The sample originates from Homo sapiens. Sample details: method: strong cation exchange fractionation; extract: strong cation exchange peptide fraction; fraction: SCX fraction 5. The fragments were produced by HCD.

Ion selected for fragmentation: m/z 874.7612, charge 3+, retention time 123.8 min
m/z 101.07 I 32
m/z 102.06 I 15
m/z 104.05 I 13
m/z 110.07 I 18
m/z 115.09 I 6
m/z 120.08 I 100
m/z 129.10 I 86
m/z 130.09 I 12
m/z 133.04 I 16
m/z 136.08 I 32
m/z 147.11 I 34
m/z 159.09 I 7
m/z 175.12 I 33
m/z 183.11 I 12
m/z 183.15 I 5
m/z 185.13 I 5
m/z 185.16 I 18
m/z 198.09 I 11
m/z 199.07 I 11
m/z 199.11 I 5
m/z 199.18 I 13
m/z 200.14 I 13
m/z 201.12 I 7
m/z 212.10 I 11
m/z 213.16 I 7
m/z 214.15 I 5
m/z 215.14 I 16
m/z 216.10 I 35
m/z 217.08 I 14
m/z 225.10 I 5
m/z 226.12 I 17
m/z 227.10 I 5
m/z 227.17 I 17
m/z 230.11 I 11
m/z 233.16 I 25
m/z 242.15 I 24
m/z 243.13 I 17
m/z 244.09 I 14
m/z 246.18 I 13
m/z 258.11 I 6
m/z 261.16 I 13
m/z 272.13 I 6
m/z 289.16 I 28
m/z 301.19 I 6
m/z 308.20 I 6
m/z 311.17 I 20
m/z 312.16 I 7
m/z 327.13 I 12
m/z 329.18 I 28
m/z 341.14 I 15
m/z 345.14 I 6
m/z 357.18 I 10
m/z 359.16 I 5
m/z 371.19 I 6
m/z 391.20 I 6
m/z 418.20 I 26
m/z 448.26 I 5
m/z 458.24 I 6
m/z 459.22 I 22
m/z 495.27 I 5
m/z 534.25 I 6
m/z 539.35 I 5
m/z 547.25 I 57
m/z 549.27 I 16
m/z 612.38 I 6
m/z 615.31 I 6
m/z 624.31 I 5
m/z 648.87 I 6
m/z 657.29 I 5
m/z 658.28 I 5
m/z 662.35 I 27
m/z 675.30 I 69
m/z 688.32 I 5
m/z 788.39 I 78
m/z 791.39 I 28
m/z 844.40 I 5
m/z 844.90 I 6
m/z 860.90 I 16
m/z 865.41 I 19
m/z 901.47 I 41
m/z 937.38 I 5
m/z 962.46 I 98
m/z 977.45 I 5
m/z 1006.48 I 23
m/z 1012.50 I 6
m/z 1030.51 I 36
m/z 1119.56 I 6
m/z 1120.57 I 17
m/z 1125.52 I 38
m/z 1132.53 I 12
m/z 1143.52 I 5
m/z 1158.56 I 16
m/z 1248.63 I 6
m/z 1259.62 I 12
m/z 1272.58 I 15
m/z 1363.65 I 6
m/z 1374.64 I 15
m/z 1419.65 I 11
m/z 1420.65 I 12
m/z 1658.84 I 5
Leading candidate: KDFSALESQLQDTQELLQEENR via the M+1 peak (probable)
Calculated monoisotopic mass: 2620.2617 Da
Bonds covered: 17 of 21
Protein's organism: Homo sapiens
Observed mass: 2621.262 Da (M+1 peak)
Assignments: 120.08 Imm-F | 788.39 y6 | 675.30 y5 | 547.25 y4 | 901.47 y7 | 1030.51 y8 | 175.12 y1 | 101.07 Imm-Q | 329.18 int SQL | 289.16 y2 | 791.39 b7 | 662.35 b6 | 418.20 y3 | 1006.48 b9 | 311.17 int SQL-H2O | 226.12 b2-H2O | 1120.57 b10 M+1 | 1158.56 y9 | 549.27 b5 | 860.90 b15++ | 102.06 Imm-E | 341.14 int TQE-H2O | 1374.64 y11 | 327.13 int ESQ-H2O | 1259.62 y10 | 357.18 int LQD | 615.31 b11-H2O++ | 1012.50 y8-H2O | 272.13 y2-NH3 | 345.14 int ESQ | 371.19 int QEL | 1119.56 b10 | 391.20 b3 | 227.10 b2-NH3 | 658.28 y5-NH3 | 359.16 int TQE | 657.29 y5-H2O | 624.31 b11++